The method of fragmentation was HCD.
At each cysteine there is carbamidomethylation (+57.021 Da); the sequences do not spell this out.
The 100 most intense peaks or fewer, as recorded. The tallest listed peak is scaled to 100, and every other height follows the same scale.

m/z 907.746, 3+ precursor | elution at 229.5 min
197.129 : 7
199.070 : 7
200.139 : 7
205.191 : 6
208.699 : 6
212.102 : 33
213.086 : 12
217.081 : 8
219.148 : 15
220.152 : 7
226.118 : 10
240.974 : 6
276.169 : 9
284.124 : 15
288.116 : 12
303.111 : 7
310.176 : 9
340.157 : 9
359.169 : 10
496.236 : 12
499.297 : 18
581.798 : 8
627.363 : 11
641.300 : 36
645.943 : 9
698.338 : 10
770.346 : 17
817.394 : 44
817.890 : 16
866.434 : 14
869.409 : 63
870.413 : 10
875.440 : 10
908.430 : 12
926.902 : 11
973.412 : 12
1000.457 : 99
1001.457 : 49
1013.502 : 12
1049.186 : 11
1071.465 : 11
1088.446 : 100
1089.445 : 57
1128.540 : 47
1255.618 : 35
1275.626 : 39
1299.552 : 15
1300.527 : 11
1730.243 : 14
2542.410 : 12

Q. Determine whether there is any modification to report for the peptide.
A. No, none to report.

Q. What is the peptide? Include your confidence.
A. SEAVADREDDPNFFKMVEGFFDR
Estimated probability: 0.99

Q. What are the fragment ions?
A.
- y5, 641.300
- y6 +E, 770.346
- y7 +V, 869.409
- y8 +M, 1000.457
- y9 +K, 1128.540
- y10 +F, 1275.626
- y13^2 +PNF, 817.394
- b2 +SE, 217.081
- b3 +A, 288.116
- b9, 973.412
- b10 +D, 1088.446
- b12 +PN, 1299.552
- b16^2, 926.902
- b2-18, 199.070
- internal PN, 212.102
- internal DP, 213.086
- internal FK, 276.169
- internal PNF, 359.169
- y13^2 M+1, 817.890
- y7 M+1, 870.413
- y8 M+1, 1001.457
- b10 M+1, 1089.445

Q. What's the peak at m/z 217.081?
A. At m/z 217.081: b2, corresponding to the first 2 residues (SE), charge 1+.